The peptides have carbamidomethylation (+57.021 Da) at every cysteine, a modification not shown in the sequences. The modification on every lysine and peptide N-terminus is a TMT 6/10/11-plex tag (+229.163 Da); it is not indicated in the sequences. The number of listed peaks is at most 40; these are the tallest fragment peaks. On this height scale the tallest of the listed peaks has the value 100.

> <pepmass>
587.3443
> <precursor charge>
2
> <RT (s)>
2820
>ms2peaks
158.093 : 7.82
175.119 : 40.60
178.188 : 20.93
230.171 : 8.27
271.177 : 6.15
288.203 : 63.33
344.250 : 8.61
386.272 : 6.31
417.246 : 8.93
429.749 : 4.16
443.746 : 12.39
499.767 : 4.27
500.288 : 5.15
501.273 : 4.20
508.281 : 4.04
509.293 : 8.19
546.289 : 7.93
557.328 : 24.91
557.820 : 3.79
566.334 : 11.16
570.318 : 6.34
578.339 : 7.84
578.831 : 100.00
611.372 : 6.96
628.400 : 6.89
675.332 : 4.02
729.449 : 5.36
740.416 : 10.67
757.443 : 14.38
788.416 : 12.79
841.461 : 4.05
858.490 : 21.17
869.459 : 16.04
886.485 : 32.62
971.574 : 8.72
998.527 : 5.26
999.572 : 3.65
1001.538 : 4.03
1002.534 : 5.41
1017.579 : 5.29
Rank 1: RIEEEIR [tentative]; RLEEELR [speculative]; RLEEEIR [speculative]
The I/L forms fit the peaks equally well.
Neutral mass: 1172.674 Da
Fragment annotation for the leading candidate:
158.093: y1-NH3
175.119: y1
230.171: intact tag
271.177: y2-NH3
288.203: y2
386.272: b1
417.246: y3
443.746: b5++
500.288: b6++
546.289: y4
578.339: p-H2O++
578.831: p-NH3++
611.372: b3-NH3
628.400: b3
675.332: y5
729.449: a4
740.416: b4-NH3
757.443: b4
788.416: y6
858.490: a5
869.459: b5-NH3
886.485: b5
971.574: a6
999.572: b6

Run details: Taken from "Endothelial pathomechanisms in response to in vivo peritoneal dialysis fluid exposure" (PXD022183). Taxonomy: Homo sapiens. The proteins underwent trypsin digestion. Measured on Q Exactive (HCD).